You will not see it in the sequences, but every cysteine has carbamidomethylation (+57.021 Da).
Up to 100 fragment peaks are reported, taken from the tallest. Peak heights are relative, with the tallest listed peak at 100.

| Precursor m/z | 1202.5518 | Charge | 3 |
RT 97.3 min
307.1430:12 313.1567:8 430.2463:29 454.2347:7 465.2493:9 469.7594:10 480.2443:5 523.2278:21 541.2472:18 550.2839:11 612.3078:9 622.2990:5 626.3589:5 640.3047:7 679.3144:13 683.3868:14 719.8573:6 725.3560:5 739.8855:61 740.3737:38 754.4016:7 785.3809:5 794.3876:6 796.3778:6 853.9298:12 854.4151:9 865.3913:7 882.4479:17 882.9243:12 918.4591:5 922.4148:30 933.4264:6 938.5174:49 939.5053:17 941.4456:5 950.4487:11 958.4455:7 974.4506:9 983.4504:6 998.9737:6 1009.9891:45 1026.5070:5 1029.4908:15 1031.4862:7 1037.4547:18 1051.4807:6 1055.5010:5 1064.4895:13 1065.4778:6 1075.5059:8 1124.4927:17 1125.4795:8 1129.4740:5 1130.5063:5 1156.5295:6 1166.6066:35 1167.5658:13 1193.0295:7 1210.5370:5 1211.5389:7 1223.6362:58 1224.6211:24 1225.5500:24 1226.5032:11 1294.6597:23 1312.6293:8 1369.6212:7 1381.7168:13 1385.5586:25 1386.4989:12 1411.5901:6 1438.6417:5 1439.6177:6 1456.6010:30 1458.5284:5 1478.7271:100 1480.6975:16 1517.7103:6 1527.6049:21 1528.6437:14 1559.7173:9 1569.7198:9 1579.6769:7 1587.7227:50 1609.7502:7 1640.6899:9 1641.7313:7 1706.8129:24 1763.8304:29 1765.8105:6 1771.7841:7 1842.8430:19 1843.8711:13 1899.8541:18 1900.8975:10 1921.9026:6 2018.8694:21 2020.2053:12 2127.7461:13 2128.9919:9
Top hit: GEGPIWLDNLHCTGNEATLAACTSN(+0.98)GWGVTDCK, very likely
Modifications: deamidation on N25 | Elemental formula: C151H229N43O54S3 | Bonds covered: 14 of 32 | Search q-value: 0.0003 | Taxon: Homo sapiens | Order not fixed by the main ion series: G1-I5, L7-D8, N9-T18, C22-T23, G28-V29, T30-D31, C32-K33
Peak assignments:
307.14 y2
454.23 b5
523.23 y4
622.30 b6-H2O
640.30 b6
679.31 y6
865.39 y7
922.41 y8
974.45 b18-H2O++
983.45 b18++
1031.49 b19-NH3++
1037.45 y9
1075.51 b20++
1124.49 y10
1369.62 y25++
1385.56 y12
1456.60 y13
1527.60 y14
1640.69 y15
1641.73 b31-NH3++
1765.81 y32-H2O++

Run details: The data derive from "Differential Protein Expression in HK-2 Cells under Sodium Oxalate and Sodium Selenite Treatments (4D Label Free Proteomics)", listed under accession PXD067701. The analysed material came from Homo sapiens. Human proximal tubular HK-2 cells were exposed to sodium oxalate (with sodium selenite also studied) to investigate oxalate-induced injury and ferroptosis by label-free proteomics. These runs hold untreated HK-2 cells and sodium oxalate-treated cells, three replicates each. Sample conditions: strain: HK-2; material: cells; treatment: sodium oxalate. The digesting enzyme was trypsin. The fragmentation method was HCD, and the measurements were made on Q Exactive.